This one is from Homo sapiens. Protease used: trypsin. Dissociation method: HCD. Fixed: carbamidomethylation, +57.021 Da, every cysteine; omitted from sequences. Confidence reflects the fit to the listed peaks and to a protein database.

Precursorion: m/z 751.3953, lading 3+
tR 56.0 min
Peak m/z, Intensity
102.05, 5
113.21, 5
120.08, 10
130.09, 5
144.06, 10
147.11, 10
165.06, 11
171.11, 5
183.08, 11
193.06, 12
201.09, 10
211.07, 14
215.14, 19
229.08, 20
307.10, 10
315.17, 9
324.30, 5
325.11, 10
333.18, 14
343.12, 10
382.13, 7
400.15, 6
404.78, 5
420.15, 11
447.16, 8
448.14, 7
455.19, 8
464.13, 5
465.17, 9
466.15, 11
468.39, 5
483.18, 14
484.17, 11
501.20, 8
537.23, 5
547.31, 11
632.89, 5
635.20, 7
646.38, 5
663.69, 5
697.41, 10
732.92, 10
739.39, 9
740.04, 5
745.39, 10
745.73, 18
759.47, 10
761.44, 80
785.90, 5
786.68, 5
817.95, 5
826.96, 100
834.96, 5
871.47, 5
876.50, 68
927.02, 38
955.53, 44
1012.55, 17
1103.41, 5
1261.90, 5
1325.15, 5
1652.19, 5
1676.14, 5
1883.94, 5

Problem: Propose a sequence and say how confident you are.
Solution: (ac)-EGNGTVMGAEIRHVLVTLGEK
Est. probability: 0.99

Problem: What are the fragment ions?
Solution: [(147.11, "y1"), (333.18, "y3"), (547.31, "y5"), (646.38, "y6"), (759.47, "y7"), (632.89, "y11++"), (697.41, "y12++"), (732.92, "y13++"), (761.44, "y14++"), (826.96, "y15++"), (876.50, "y16++"), (927.02, "y17++"), (955.53, "y18++"), (1012.55, "y19++"), (229.08, "b2"), (343.12, "b3"), (400.15, "b4"), (501.20, "b5"), (130.09, "y1-NH3"), (315.17, "y3-H2O"), (817.95, "y15-H2O++"), (211.07, "b2-H2O"), (325.11, "b3-H2O"), (382.13, "b4-H2O"), (483.18, "b5-H2O"), (484.17, "b5-NH3"), (144.06, "a1"), (201.09, "a2"), (745.39, "prec-H2O+++"), (745.73, "prec-NH3+++"), (171.11, "internal LG"), (215.14, "internal TL"), (102.05, "imm. E")]

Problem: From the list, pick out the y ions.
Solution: y1, y3, y5, y6, y7, y11, y12, y13, y14, y15, y16, y17, y18 and y19.